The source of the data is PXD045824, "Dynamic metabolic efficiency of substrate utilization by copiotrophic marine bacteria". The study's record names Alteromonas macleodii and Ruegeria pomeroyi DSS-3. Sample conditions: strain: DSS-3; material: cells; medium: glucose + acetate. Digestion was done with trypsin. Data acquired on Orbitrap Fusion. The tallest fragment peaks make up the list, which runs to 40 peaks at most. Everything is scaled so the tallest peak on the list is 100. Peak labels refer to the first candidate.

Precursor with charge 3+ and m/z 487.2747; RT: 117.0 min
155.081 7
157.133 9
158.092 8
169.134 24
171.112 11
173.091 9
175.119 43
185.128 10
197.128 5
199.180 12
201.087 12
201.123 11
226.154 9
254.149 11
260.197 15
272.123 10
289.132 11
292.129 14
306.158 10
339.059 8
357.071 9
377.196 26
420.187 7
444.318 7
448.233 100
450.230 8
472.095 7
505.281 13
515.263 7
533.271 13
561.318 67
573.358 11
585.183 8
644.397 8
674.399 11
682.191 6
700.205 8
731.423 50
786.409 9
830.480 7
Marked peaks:
- y1 +R, 175.119
- y2 +M, 306.158
- y3 +A, 377.196
- y4 +A, 448.233
- y5 +I, 561.318
- y6 +L, 674.399
- y7 +G, 731.423
- b2 +IG, 171.112
- b6, 533.271
- b9 +PVG, 786.409
- y1-17, 158.092
- y2-17, 289.132
- b6-18, 515.263
- internal GP, 155.081
- internal IA-28, 157.133
- internal PV-28, 169.134
- internal IA, 185.128
- internal PV, 197.128
- internal GPV, 254.149
- internal GYA, 292.129
Putative peptide: IGYAAGPVGLIAAMR (99%)
Precursor error: +0.4 ppm; Backbone bonds with an ion: 9 of 14; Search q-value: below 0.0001; From protein: Aminotransferase (aspC-2, Q5LTZ6); Species: Ruegeria pomeroyi; Observed mass: 1458.802 Da; Stretches of unproven order: I1-G2, Y3-G6, P7-V8